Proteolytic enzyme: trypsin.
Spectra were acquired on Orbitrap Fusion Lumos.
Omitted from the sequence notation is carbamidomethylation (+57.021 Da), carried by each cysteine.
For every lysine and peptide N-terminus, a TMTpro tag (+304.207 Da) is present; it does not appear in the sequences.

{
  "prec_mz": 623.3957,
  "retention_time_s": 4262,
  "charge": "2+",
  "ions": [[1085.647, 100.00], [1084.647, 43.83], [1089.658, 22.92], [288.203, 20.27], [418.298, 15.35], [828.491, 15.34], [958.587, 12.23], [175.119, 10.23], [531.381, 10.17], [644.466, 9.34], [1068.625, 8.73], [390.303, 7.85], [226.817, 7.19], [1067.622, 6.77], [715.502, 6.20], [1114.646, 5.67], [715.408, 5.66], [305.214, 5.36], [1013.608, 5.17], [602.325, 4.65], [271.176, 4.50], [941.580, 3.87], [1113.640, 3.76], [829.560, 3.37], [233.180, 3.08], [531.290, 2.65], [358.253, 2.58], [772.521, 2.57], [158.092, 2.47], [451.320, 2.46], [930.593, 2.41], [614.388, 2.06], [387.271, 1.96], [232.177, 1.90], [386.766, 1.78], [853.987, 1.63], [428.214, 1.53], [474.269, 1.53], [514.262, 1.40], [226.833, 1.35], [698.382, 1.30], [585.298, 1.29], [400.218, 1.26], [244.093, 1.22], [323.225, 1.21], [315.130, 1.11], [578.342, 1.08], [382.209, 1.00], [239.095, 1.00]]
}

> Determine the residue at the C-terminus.
R (arginine).

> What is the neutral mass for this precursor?
1244.777 Da = 2 × (m/z − 1.00728).

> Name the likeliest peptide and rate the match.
{"IILAGGELR": 0.99}

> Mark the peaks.
y1-NH3 = 158.09 | y1 = 175.12 | internal GGE = 244.09 | y2-NH3 = 271.18 | y2 = 288.20 | cleaved tag = 305.21 | internal AGGE = 315.13 | a1 = 390.30 | y3-NH3 = 400.22 | b1 = 418.30 | y4 = 474.27 | y5-NH3 = 514.26 | y5 = 531.29 | b2 = 531.38 | y6-NH3 = 585.30 | y6 = 602.33 | prec-H2O²⁺ = 614.39 | b3 = 644.47 | y7-NH3 = 698.38 | y7 = 715.41 | b4 = 715.50 | b5 = 772.52 | y8 = 828.49 | a7 = 930.59 | b7 = 958.59

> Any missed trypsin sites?
It has none.

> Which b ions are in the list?
b1, b2, b3, b4, b5 and b7.

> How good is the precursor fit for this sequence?
Compared with the calculated m/z (623.3961), the error amounts to -0.7 ppm.